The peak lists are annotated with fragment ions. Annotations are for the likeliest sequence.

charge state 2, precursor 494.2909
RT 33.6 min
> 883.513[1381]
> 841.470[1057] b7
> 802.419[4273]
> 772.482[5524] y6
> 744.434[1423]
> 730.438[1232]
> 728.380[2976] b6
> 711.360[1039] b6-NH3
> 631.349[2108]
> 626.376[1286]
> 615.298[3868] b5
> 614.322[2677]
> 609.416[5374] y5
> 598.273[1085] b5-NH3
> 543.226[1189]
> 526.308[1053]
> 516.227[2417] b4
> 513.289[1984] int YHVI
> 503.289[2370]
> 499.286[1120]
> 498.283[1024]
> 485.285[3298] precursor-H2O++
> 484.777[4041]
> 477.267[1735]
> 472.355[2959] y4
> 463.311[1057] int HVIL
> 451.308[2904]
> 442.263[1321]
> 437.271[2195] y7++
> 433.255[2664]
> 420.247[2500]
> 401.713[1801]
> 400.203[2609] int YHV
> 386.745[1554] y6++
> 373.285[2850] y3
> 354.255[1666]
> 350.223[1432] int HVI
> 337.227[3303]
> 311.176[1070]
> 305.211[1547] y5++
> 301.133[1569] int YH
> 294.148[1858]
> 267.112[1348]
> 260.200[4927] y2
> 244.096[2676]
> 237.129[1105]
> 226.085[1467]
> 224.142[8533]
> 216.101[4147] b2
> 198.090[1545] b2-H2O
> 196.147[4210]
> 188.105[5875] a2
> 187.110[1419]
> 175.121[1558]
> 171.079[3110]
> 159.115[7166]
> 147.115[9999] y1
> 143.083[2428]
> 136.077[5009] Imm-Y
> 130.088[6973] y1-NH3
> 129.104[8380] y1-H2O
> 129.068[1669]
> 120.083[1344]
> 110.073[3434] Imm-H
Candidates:
#1 NTYHVILK 99%
Modified residues: none | Error: +12.5 ppm | Cleavages seen: 7 of 7

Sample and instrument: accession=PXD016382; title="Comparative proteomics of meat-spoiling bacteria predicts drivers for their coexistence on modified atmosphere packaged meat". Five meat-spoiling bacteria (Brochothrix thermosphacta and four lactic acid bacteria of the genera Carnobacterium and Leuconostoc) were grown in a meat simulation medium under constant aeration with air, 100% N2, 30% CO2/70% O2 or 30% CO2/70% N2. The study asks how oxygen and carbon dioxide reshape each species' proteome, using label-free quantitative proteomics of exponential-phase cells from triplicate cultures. Sample conditions: material: bacterial cells; medium: meat simulation medium; time: exponential growth phase. Enzyme used for proteolysis: trypsin. MS instrument: Q Exactive HF-X | fragmentation: HCD.